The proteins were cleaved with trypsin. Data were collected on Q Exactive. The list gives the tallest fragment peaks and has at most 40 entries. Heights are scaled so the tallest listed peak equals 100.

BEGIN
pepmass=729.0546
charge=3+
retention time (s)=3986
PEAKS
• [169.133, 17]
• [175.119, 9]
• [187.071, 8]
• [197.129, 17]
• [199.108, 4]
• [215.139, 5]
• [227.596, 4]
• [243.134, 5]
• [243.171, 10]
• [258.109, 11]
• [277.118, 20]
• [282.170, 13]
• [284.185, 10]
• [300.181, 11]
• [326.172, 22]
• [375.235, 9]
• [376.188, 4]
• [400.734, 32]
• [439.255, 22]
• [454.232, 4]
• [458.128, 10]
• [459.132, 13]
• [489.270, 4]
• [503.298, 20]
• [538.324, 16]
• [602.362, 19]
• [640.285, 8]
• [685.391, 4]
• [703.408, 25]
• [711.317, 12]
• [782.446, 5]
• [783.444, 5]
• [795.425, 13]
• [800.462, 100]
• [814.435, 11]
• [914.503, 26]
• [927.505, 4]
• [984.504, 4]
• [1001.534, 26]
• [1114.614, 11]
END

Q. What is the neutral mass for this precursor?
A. 2184.142 Da. Working: subtract the proton mass 1.00728 from the m/z, then multiply by 3.

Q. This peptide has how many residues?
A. 20 residues long.

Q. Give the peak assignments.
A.
ion	m/z
y1 +R	175.119
y3 +SL	375.235
y4 +Q	503.298
y5 +V	602.362
y6 +T	703.408
y7 +P	800.462
y7++	400.734
y8 +N	914.503
y9 +S	1001.534
y10 +L	1114.614
b3 +AGE	258.109
b5 +PV	454.232
b8 +ELV	795.425
y7-H2O	782.446
y7-NH3	783.444
y9-NH3	984.504
PV-CO internal	169.133
GE internal	187.071
PV internal	197.129
PT internal	199.108
EL-CO internal	215.139
EL internal	243.134
FE internal	277.118
EPV internal	326.172
VFE internal	376.188
PVEL internal	439.255
ELVF internal	489.270
PVELV internal	538.324
PVELVF internal	685.391

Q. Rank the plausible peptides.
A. AGEPVELVFELSNPTVQSLR
Probability: 99%

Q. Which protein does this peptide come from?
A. Extracellular protease domain protein (MXAN_6539, Q1CY62), residues 58 to 77.